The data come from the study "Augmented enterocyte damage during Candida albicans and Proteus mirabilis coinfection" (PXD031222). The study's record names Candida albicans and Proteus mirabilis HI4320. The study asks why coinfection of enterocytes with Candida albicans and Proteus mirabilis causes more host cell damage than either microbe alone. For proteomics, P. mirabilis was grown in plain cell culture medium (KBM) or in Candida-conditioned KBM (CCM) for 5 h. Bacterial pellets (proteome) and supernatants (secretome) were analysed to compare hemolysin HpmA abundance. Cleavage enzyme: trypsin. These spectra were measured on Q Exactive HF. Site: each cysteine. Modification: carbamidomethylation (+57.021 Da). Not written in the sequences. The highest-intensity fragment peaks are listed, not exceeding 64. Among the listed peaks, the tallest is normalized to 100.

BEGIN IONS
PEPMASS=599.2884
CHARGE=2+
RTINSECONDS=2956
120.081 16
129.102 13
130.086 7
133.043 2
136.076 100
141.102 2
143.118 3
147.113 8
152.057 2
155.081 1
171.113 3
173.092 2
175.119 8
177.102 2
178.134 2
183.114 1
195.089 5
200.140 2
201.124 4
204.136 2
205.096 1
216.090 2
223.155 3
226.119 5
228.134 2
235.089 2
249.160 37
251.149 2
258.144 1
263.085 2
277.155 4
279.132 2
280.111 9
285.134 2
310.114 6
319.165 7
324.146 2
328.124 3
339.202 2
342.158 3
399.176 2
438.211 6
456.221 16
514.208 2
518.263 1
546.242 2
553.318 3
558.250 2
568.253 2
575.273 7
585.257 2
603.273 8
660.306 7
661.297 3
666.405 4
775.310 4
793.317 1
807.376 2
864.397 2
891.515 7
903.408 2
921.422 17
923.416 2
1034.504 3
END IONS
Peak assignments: {"immonium F": 120.081, "y1-H2O": 129.102, "y1-NH3": 130.086, "immonium Y": 136.076, "int LG-CO": 143.118, "y1": 147.113, "int LG": 171.113, "int GF-CO": 177.102, "int HG": 195.089, "int GF": 205.096, "int LGG": 228.134, "a2": 249.160, "b2": 277.155, "int FH": 285.134, "int HGD": 310.114, "y3": 319.165, "int GFH": 342.158, "int GFHG": 399.176, "y4-H2O": 438.211, "y4": 456.221, "y6": 660.306, "y7": 807.376, "y8": 864.397, "y9-H2O": 903.408, "y9": 921.422, "y10": 1034.504}
Best candidate: YLGGFGFHGDK
Posterior probability: 99%
Competing matches: n/a
Modified residues: none
Molecular formula: C57H76N14O15
Precursor error: +0.7 ppm
Share of listed intensity explained: 71%
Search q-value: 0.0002
Taxon: Proteus mirabilis
Observed mass: 1196.562 Da
Cleavage: one end was not made by the enzyme
Stretches of unproven order: G6-F7, G9-D10